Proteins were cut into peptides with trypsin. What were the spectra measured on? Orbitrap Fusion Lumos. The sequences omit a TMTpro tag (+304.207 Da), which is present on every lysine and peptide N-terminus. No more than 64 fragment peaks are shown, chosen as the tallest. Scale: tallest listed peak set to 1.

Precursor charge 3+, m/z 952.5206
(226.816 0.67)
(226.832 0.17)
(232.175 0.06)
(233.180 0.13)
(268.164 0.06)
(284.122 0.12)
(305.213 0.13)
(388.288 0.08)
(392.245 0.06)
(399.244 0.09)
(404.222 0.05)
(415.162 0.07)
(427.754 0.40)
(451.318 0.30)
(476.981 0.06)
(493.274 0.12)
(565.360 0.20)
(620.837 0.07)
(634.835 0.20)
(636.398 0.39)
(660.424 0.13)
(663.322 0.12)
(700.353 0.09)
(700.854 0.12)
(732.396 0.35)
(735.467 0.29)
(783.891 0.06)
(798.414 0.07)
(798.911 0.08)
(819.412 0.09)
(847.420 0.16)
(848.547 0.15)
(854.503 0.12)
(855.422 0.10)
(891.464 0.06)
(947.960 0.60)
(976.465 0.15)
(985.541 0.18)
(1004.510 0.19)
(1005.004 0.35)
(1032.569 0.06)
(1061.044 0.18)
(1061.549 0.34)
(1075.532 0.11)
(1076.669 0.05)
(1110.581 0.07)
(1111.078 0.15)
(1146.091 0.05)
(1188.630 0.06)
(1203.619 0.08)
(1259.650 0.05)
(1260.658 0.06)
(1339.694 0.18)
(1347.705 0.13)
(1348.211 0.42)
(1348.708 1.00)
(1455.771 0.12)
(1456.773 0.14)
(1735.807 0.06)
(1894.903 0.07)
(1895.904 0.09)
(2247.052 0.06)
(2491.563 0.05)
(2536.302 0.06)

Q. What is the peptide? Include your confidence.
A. SASNENFRDQLAAADIIVANK
Posterior probability: 0.99

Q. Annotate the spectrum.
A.
mz,ion
947.960,b15++
636.398,y3
1005.004,b16++ isotope
1061.549,b17++ isotope
451.318,y1
735.467,y4
565.360,y2
1004.510,b16++
1061.044,b17++
1111.078,b18++ isotope
848.547,y5
305.213,tag ion
663.322,b9++
819.412,b12++
1895.904,b15 isotope
1894.903,b15
1110.581,b18++
392.245,b1
1188.630,y19-NH3++
783.891,b11++
1146.091,b19++
1076.669,y7

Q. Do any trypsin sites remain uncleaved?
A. It contains 1, located after R8.